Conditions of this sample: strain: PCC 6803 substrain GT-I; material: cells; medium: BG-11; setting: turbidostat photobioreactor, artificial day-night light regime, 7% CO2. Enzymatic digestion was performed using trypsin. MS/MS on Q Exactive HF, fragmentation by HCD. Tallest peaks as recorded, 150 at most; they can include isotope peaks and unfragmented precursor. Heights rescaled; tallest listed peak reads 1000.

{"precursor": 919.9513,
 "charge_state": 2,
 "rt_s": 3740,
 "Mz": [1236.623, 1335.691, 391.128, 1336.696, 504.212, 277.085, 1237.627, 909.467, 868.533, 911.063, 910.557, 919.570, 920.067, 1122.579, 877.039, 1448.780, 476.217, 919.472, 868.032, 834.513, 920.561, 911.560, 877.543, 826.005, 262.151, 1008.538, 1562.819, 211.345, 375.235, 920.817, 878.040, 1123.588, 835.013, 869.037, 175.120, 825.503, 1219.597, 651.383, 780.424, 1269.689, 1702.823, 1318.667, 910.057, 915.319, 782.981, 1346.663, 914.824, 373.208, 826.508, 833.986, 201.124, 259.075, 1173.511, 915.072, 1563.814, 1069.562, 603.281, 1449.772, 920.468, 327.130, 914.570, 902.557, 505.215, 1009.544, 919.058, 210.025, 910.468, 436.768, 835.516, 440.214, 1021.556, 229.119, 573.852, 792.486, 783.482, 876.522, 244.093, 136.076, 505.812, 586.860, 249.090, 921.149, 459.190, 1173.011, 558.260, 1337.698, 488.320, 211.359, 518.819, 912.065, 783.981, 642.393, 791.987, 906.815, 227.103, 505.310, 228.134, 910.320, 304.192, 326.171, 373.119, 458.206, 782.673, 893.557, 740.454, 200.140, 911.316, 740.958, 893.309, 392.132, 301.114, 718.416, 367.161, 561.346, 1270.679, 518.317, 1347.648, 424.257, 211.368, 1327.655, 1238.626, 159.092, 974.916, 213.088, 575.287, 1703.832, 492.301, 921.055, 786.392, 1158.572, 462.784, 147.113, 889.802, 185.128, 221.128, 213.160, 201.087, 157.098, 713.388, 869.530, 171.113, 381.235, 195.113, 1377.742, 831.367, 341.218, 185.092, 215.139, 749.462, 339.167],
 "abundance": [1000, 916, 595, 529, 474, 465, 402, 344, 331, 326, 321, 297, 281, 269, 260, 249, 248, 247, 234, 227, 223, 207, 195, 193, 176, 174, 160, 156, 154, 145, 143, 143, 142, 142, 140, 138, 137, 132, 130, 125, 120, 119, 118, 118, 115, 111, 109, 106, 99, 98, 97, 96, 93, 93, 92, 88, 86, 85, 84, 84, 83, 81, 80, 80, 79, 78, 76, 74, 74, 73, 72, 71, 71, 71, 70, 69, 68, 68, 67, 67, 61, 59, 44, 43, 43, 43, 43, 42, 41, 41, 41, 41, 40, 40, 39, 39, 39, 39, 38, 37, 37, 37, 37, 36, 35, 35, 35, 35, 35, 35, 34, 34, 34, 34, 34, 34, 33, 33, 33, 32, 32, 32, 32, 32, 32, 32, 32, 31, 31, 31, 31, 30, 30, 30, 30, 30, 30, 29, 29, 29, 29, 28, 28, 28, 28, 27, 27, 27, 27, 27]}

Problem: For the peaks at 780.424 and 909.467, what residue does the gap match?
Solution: The spacing of 129.043 matches glutamate (E), whose residue mass is 129.043.

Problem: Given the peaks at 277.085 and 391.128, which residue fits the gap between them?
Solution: A residue mass of 114.043, that of asparagine (N), matches the observed gap of 114.043.

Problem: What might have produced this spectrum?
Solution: M[+15.9949]ENIVNNVEEYLLSR
ID confidence: firm
Runners-up: nothing close

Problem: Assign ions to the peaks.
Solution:
* 1236.623 = y10
* 1335.691 = y11
* 391.128 = b3
* 1336.696 = y11 iso1
* 504.212 = b4
* 277.085 = b2
* 1237.627 = y10 iso1
* 909.467 = y7
* 1122.579 = y9
* 1448.780 = y12
* 476.217 = a4
* 262.151 = y2
* 1008.538 = y8
* 1562.819 = y13
* 375.235 = y3
* 1123.588 = y9 iso1
* 175.120 = y1
* 1219.597 = y10-NH3
* 651.383 = y5
* 780.424 = y6
* 1318.667 = y11-NH3
* 201.124 = int LS
* 259.075 = b2-H2O
* 1563.814 = y13 iso1
* 603.281 = b5
* 1449.772 = y12 iso1
* 327.130 = b3-CH4SO
* 505.215 = b4 iso1
* 1009.544 = y8 iso1
* 910.468 = y7 iso1
* 440.214 = b4-CH4SO
* 229.119 = int VE
* 244.093 = int EN
* 136.076 = imm(Y)
* 249.090 = a2
* 1337.698 = y11 iso2
* 488.320 = y4
* 228.134 = int NI
* 373.119 = b3-H2O
* 200.140 = int NI-CO
* 392.132 = b3 iso1
* 1238.626 = y10 iso2
* 213.088 = b2-CH4SO
* 575.287 = a5
* 213.160 = int IV
* 831.367 = b7

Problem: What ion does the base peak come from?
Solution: That peak, m/z 1236.623, is y10: the last 10 residues (NNVEEYLLSR), charge 1+.